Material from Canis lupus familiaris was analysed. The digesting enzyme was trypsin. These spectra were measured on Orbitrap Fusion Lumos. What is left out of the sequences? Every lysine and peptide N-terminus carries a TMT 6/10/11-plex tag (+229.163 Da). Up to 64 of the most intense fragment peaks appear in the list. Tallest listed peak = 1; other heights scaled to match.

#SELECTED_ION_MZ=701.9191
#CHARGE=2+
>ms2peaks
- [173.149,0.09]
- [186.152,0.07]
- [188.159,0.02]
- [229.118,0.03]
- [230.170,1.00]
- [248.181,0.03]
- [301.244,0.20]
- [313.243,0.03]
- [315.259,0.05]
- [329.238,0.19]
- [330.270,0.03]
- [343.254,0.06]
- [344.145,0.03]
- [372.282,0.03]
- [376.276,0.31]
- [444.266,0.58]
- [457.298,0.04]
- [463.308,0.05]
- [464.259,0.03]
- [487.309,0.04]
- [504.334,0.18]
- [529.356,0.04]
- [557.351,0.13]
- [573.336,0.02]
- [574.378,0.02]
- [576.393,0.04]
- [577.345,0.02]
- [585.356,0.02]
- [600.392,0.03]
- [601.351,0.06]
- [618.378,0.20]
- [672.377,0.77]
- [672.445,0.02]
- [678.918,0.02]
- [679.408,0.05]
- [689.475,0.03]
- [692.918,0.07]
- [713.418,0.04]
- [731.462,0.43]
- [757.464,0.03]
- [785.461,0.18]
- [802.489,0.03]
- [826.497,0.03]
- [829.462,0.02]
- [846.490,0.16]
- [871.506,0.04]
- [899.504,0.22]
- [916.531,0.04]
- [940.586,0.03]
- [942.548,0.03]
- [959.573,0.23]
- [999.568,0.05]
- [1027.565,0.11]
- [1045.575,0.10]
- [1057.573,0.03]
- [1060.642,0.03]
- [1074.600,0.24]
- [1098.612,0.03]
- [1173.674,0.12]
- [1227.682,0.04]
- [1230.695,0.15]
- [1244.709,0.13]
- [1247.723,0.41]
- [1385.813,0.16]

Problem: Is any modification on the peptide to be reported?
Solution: No modification to report.

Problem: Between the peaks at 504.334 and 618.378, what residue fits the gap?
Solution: Observed 114.044, residue mass 114.043, matched to asparagine (N).

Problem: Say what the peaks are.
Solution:
  376.28 y(1) +K
  504.33 y(2) +Q
  618.38 y(3) +N
  731.46 y(4) +L
  846.49 y(5) +D
  959.57 y(6) +L
  1074.60 y(7) +D
  329.24 b(1) +V
  444.27 b(2) +D
  557.35 b(3) +L
  672.38 b(4) +D
  785.46 b(5) +L
  899.50 b(6) +N
  1027.57 b(7) +Q
  487.31 y(2)-NH3
  601.35 y(3)-NH3
  829.46 y(5)-NH3
  942.55 y(6)-NH3
  1057.57 y(7)-NH3
  301.24 a(1)
  529.36 a(3)
  757.46 a(5)
  871.51 a(6)
  999.57 a(7)
  692.92 precursor-H2O^2
  229.12 int(DL)
  344.15 int(DLD)
  230.17 whole tag

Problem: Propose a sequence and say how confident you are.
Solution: VDLDLNQK
ID confidence: very high, 99%
Next best: n/a

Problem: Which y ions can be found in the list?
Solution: y1, y2, y3, y4, y5, y6 and y7.

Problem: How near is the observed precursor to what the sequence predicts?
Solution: By calculation the m/z is 701.9189, which means an error of +0.2 ppm.

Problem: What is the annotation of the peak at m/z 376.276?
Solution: Assignment for m/z 376.276: y(1), i.e. the last residue (K), charge 1+.

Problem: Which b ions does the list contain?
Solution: b1, b2, b3, b4, b5, b6 and b7.